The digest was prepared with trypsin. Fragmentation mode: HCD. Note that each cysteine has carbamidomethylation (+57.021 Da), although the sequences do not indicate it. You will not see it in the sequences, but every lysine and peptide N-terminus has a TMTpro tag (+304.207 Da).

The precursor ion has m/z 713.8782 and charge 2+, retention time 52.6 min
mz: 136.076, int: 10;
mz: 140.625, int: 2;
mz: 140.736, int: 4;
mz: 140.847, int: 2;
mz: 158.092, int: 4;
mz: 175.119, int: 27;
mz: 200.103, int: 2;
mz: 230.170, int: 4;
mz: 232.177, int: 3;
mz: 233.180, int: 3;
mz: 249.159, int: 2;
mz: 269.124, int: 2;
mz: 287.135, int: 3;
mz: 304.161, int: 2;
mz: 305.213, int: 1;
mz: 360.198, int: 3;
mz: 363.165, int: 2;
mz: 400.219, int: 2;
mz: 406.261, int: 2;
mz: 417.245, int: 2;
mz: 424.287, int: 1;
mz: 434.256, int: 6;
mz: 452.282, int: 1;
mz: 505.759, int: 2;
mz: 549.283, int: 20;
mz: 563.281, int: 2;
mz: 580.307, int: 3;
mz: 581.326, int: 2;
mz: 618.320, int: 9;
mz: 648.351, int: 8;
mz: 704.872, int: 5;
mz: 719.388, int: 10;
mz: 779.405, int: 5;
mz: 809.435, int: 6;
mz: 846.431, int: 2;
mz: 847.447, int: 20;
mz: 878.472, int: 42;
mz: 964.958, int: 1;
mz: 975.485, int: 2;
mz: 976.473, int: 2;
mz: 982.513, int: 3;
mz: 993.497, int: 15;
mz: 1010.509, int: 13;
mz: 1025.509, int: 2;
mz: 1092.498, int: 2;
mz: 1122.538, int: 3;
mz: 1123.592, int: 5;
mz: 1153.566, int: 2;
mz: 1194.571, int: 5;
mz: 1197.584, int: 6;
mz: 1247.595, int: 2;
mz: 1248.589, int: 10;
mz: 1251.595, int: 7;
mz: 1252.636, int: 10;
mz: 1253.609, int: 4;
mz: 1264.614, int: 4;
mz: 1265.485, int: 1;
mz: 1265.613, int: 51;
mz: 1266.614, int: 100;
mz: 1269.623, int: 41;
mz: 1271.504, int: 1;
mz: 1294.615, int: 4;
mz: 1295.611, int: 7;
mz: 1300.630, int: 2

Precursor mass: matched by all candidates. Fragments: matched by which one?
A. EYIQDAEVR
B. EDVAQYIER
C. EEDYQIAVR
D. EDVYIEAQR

Result: B, EDVAQYIER. b and y ions matched: 5 for A, 15 for B, 5 for C and 8 for D.

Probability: 0.99
Fragment matches:
878.472: y7+
175.119: y1+
549.283: b2+
847.447: b5+
993.497: y8+
1010.509: b6+
1252.636: b8+
719.388: b4+
136.076: imm(Y)
648.351: b3+
434.256: b1+
779.405: y6+
704.872: parent-H2O++
1123.592: b7+
158.092: y1-NH3+
287.135: y2-NH3+
580.307: y4+
982.513: a6+
200.103: int. AQ
400.219: y3-NH3+
417.245: y3+
406.261: a1+
975.485: y8-H2O+
976.473: y8-NH3+
304.161: y2+
363.165: int. AQY
563.281: y4-NH3+
305.213: cleaved tag